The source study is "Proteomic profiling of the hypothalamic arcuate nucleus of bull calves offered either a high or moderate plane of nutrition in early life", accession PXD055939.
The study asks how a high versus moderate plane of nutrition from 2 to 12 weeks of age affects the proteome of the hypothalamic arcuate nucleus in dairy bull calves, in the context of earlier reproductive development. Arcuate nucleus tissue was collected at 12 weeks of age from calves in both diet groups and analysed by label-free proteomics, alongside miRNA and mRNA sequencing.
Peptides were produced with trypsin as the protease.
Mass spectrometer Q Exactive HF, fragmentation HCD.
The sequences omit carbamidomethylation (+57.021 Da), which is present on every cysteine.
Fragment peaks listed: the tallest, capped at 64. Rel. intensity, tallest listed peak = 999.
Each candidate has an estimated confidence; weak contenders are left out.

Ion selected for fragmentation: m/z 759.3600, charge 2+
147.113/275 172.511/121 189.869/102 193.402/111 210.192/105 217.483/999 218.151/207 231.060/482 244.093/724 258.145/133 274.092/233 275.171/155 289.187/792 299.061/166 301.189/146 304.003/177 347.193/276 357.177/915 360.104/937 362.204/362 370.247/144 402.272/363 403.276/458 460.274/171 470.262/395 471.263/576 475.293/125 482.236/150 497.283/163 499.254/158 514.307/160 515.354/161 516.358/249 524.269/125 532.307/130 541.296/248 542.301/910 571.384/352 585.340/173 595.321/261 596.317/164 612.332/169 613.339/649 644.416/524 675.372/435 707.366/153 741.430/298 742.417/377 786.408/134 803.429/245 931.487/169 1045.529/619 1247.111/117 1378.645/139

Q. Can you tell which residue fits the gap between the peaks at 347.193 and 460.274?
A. A difference of 113.081 is observed; it matches leucine or isoleucine (L/I), residue mass 113.084.

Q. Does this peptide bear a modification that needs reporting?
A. None.

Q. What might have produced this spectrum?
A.
  DDEINQQSQLAEK 99%

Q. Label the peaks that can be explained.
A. 147.11 (y1), 347.19 (y3), 460.27 (y4), 675.37 (y6), 803.43 (y7), 931.49 (y8), 1045.53 (y9), 231.06 (b2), 360.10 (b3), 258.15 (y2-H2O), 786.41 (y7-NH3), 357.18 (internal EIN)

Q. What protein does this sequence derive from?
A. Kinesin-like protein (KIF5C, F6RAG5), residues 439 to 451.

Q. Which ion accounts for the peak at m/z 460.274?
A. For m/z 460.274, the assignment is y4: the last 4 residues (LAEK), charge 1+.

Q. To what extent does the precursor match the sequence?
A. Against the calculated m/z of 759.3575, the error is +3.2 ppm.

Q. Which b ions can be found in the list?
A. b2 and b3.